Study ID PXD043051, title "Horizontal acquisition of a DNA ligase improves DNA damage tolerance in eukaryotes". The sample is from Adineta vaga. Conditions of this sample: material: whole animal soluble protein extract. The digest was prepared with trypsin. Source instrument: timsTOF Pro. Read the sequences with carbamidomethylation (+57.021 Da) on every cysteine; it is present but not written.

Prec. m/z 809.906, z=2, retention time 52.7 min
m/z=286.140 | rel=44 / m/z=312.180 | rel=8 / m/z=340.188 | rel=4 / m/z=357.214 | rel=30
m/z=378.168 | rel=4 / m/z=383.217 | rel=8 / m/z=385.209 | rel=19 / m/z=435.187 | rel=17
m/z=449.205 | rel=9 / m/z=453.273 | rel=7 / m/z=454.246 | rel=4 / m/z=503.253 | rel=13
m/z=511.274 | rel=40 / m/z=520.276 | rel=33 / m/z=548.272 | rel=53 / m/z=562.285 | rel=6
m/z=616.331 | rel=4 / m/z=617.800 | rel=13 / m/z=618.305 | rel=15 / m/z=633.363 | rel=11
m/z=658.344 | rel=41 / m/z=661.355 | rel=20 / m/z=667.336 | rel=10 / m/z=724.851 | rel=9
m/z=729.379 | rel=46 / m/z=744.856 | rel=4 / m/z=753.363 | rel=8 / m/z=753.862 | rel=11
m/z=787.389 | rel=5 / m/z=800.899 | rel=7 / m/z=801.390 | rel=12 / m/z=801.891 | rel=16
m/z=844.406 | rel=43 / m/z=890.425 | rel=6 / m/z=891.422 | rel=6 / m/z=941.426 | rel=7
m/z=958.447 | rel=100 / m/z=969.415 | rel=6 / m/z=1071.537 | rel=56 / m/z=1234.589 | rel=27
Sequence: LGDVYINDAFGAAHR, 0.99
Share of listed intensity explained: 93% | Backbone bonds with an ion: 12 of 14 | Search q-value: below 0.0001
Peaks accounted for: b3 (286.140), y2 (312.180), a4 (357.214), int. DVY (378.168), y3 (383.217), b4 (385.209), int. GDVY (435.187), y5 (511.274), a5 (520.276), b5 (548.272), y11^2+ (617.800), y11^2+ isotope (618.305), a6 (633.363), y6 (658.344), b6 (661.355), y12^2+ (667.336), y13^2+ (724.851), y7 (729.379), y14-17^2+ (744.856), y14^2+ (753.363), y14^2+ isotope (753.862), p-18^2+ (800.899), p-17^2+ (801.390), p-17^2+ isotope (801.891), y8 (844.406), b8 (890.425), b8 isotope (891.422), y9-17 (941.426), y9 (958.447), y10 (1071.537), y11 (1234.589)